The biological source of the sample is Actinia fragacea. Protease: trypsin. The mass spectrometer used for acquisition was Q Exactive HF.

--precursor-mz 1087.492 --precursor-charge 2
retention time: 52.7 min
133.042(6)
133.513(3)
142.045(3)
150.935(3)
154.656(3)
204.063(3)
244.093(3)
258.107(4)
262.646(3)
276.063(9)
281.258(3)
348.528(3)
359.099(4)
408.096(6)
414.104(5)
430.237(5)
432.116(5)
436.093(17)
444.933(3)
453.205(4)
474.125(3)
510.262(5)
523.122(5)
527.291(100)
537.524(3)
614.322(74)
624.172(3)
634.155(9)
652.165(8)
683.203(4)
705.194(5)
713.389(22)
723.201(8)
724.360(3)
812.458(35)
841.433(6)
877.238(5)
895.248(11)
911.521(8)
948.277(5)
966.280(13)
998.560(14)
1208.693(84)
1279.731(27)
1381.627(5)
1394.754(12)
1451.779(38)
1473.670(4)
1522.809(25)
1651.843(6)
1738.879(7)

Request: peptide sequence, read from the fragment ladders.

In neutral form, the 2+ precursor at m/z 1087.492 has a mass of 2172.969 Da.

The y-ion series, read from the C-terminus, with a start of 19.018 (water plus a proton):
y? 430.237: +411.219 = a gap that this step does not resolve
y? 527.291: +97.054 = P
y? 614.322: +87.031 = S
y? 713.389: +99.067 = V
y? 812.458: +99.069 = V
y? 911.521: +99.063 = V
y? 998.560: +87.039 = S
y? 1208.693: +210.133 = a mass that would fit L/I + P
y? 1279.731: +71.038 = A
y? 1394.754: +115.023 = D
y? 1451.779: +57.025 = G
y? 1522.809: +71.030 = A
y? 1651.843: +129.034 = E
y? 1738.879: +87.036 = S
Whole peptide (MH+) minus the last y ion: 435.10 = a gap that this step does not resolve

b series, N-terminal end first, starting from the mass of a proton (1.007):
b2 276.063: +275.056 = a mass that would fit C(+57.02) + D
b3 436.093: +160.030 = C(+57.02)
b4 523.122: +87.029 = S
b5 652.165: +129.043 = E
b6 723.201: +71.036 = A
b8 895.248: +172.047 = a mass that would fit D + G
b9 966.280: +71.032 = A

Result: [gap 275.056]C[+57.0215]SEAGDA[gap 210.133]SVVVSP[gap 411.219], incomplete where a mass is shown.

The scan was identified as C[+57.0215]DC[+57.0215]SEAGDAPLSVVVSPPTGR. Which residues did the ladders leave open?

275.056: C[+57.0215]D, 275.058 by calculation
210.133: PL, 210.137 by calculation
411.219: PTGR, 411.223 by calculation
The whole peptide comes to 2172.978 Da, against 2172.969 measured.

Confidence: firm
Identified fragments: 133.042: a1; 244.093: int. AGD; 258.107: int. EAG; 276.063: b2; 408.096: a3; 430.237: y4; 436.093: b3; 510.262: y5-17; 523.122: b4; 527.291: y5; 614.322: y6; 624.172: a5; 634.155: b5-18; 652.165: b5; 705.194: b6-18; 713.389: y7; 723.201: b6; 812.458: y8; 877.238: b8-18; 895.248: b8; 911.521: y9; 948.277: b9-18; 966.280: b9; 998.560: y10; 1208.693: y12; 1279.731: y13; 1394.754: y14; 1451.779: y15; 1522.809: y16; 1651.843: y17; 1738.879: y18